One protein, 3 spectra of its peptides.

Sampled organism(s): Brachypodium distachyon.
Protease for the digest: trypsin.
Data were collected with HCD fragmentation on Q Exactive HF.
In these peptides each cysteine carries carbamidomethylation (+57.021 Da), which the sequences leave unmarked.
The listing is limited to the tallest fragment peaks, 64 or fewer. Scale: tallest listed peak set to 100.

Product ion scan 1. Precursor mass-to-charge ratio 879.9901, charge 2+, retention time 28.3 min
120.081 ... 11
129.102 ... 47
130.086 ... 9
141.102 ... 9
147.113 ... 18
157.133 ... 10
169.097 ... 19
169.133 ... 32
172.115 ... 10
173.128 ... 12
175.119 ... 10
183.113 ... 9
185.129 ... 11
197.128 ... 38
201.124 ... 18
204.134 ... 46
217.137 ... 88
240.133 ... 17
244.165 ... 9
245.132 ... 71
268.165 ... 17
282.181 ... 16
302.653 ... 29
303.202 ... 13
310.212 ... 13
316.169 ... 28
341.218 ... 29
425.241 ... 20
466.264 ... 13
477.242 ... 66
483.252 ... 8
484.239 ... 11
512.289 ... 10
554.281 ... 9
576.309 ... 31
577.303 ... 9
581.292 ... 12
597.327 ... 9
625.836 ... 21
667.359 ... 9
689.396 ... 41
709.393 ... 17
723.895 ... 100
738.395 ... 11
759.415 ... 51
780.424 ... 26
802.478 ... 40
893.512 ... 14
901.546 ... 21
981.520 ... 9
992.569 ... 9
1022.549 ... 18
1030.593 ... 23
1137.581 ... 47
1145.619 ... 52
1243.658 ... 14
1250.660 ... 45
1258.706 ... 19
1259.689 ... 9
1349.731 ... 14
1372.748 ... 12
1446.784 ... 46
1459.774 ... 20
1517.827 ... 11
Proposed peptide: LSVSNLDEVILVGGSTR (secure)
Annotation: y1 = 175.12, y5 = 477.24, y6 = 576.31, y7 = 689.40, y8 = 802.48, y9 = 901.55, y10 = 1030.59, y11 = 1145.62, y12 = 1258.71, y13 = 1372.75, y14 = 1459.77, b2 = 201.12, b2-18 = 183.11, b3-18 = 282.18, b5-18 = 483.25, b5-17 = 484.24, b6-17 = 597.33, a2 = 173.13

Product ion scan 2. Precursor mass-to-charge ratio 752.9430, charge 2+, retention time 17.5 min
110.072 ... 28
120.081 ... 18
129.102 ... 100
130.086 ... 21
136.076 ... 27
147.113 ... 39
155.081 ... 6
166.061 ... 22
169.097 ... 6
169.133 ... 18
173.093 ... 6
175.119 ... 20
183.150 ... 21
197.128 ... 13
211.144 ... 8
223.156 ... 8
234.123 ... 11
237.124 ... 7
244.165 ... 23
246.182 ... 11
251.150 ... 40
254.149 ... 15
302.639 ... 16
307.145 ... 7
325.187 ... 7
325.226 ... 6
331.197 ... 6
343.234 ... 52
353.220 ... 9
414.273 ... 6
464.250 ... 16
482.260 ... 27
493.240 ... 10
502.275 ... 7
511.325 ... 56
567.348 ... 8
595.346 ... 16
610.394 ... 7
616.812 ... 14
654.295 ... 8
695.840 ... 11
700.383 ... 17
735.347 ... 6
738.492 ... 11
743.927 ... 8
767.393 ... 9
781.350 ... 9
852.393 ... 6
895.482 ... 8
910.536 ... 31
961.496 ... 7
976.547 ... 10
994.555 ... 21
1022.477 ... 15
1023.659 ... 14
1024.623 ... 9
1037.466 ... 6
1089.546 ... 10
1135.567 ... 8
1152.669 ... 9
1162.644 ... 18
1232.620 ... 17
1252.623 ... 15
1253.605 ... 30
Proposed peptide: [-17.0265]-QLKELGDKVPAPVK (secure)
Annotation: y1 = 147.11, y2 = 246.18, y3 = 343.23, y4 = 414.27, y5 = 511.33, y6 = 610.39, y7 = 738.49, y9 = 910.54, y11 = 1152.67, b3 = 353.22, b4 = 482.26, b5 = 595.35, b7 = 767.39, b8 = 895.48, b9 = 994.56, b11 = 1162.64, y1-18 = 129.10, y1-17 = 130.09, b4-18 = 464.25, b9-18 = 976.55, a2 = 197.13, a3 = 325.23, a5 = 567.35, prec-18^2+ = 743.93

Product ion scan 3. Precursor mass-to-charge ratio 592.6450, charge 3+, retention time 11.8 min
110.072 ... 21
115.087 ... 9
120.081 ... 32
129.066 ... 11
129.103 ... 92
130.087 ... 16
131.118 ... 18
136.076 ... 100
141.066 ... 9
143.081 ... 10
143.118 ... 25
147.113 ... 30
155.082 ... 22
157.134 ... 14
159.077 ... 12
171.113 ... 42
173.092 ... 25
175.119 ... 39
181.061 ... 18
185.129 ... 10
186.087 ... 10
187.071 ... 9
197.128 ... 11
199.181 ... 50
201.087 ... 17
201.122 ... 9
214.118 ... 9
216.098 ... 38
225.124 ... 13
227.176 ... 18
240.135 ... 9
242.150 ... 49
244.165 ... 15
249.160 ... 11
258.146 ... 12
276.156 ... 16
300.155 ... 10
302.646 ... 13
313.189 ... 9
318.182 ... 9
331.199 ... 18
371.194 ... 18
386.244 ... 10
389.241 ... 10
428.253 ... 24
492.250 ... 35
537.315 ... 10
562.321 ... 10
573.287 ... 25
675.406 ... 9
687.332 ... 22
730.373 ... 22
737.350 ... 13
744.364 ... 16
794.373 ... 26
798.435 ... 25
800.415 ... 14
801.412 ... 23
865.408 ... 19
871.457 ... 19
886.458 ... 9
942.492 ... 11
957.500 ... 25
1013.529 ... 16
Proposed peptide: LQELKDAIAGGSTPTM[+15.9949]K (secure)
Annotation: y1 = 147.11, y4 = 492.25, y7 = 737.35, y8 = 794.37, y9 = 865.41, b2 = 242.15, b3 = 371.19, b7 = 798.44, y1-18 = 129.10, y1-17 = 130.09, y3-64 = 331.20, y4-64 = 428.25, y8-64 = 730.37, y9-64 = 801.41, b2-17 = 225.12

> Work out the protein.
Uncharacterized protein (LOC100842588, I1ITD0).

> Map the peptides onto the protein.
LSVSNLDEVILVGGSTR (372-388), QLKELGDKVPAPVK (592-605), LQELKDAIAGGSTPTMK (612-628).

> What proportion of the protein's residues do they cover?
7% of the sequence (48 out of 688 residues).